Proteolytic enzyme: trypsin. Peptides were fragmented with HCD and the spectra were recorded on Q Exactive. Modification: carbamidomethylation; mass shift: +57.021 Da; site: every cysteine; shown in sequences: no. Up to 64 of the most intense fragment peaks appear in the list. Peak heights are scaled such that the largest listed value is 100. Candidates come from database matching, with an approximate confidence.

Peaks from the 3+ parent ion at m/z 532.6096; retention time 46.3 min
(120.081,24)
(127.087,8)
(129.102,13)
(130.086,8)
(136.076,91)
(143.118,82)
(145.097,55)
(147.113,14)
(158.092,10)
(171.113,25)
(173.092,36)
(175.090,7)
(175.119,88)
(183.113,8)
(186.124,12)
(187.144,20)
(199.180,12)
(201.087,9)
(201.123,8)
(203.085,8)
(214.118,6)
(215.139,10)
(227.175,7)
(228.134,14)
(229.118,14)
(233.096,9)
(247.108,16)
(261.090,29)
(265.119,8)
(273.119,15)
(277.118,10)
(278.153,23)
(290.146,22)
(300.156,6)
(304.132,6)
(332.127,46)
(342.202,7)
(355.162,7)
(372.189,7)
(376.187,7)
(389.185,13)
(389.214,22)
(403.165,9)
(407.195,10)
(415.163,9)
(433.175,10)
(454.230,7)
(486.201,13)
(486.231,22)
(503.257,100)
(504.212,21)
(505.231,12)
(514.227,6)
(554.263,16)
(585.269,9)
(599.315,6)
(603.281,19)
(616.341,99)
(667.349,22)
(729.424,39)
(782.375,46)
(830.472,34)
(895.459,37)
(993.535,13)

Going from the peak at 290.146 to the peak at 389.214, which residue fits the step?
The gap comes to 99.068. The residue that fits is valine (V), residue mass 99.068.

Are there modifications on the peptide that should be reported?
No modifications to list.

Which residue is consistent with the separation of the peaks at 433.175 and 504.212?
The two peaks differ by 71.037; this matches alanine (A), residue mass 71.037.

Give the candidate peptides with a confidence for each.
TAMEAVYTLLNVDR
Match probability: 99%

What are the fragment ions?
136.076 imm. Y, 145.097 a2, 158.092 y1-NH3, 173.092 b2, 175.090 int(AM-CO), 175.119 y1, 186.124 int(NV-CO), 187.144 int(TL-CO), 199.180 int(LL-CO), 201.087 int(EA), 203.085 int(AM), 214.118 int(NV), 215.139 int(TL), 227.175 int(LL), 228.134 int(LN), 233.096 int(ME-CO), 247.108 int(YT-H2O), 261.090 int(ME), 265.119 int(YT), 273.119 y2-NH3, 290.146 y2, 300.156 int(EAV), 304.132 b3, 332.127 int(AME), 372.189 y3-NH3, 389.214 y3, 403.165 int(AMEA), 415.163 b4-H2O, 433.175 b4, 486.201 b5-H2O, 486.231 y4-NH3, 503.257 y4, 504.212 b5, 585.269 b6-H2O, 599.315 y5-NH3, 603.281 b6, 616.341 y5, 729.424 y6, 830.472 y7, 993.535 y8
Likely also present: GIIDLFEMK/2 at m/z 533.29, with 147.113 y1, 171.113 b2, 278.153 y2, 407.195 y3, 554.263 y4, 667.349 y5, 782.375 y6, 895.459 y7